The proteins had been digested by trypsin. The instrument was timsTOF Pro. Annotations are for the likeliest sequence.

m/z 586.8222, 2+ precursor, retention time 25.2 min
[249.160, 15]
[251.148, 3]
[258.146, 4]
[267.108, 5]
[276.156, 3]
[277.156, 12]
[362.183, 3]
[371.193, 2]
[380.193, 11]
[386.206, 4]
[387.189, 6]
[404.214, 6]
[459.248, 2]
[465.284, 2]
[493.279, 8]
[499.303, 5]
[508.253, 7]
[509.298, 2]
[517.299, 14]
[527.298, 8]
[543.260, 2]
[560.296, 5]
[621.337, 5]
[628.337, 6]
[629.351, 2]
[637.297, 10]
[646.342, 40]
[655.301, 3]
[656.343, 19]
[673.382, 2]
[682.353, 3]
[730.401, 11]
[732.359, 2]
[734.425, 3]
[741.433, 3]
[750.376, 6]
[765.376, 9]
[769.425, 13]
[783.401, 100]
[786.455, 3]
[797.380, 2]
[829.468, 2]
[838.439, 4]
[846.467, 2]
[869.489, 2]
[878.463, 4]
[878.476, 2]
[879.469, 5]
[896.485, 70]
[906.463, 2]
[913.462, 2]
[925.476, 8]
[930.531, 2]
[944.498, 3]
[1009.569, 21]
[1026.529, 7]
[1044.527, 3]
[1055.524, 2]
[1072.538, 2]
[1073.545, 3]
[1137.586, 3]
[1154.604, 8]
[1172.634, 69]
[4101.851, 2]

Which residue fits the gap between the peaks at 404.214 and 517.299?
gap=113.085; residue=leucine or isoleucine (L/I); residue mass=113.084

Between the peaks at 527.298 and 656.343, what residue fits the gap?
They sit 129.045 apart, and that matches glutamate (E) (residue mass 129.043).

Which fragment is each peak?
* 276.156 = y(2)
* 404.214 = y(3)
* 517.299 = y(4)
* 646.342 = y(5)
* 783.401 = y(6)
* 896.485 = y(7)
* 1009.569 = y(8)
* 277.156 = b(2)
* 527.298 = b(4)
* 656.343 = b(5)
* 769.425 = b(6)
* 1026.529 = b(8)
* 258.146 = y(2)-18
* 386.206 = y(3)-18
* 387.189 = y(3)-17
* 628.337 = y(5)-18
* 878.476 = y(7)-18
* 879.469 = b(7)-18
* 249.160 = a(2)
* 499.303 = a(4)
* 741.433 = a(6)
* 1172.634 = p
* 251.148 = int. IH
* 267.108 = int. HE
* 362.183 = int. IHE-18
* 371.193 = int. EIQ
* 380.193 = int. IHE
* 493.279 = int. LIHE
* 508.253 = int. HEIQ

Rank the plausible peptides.
YLIHEIQEK
Estimated confidence: 0.99

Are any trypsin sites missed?
It has none.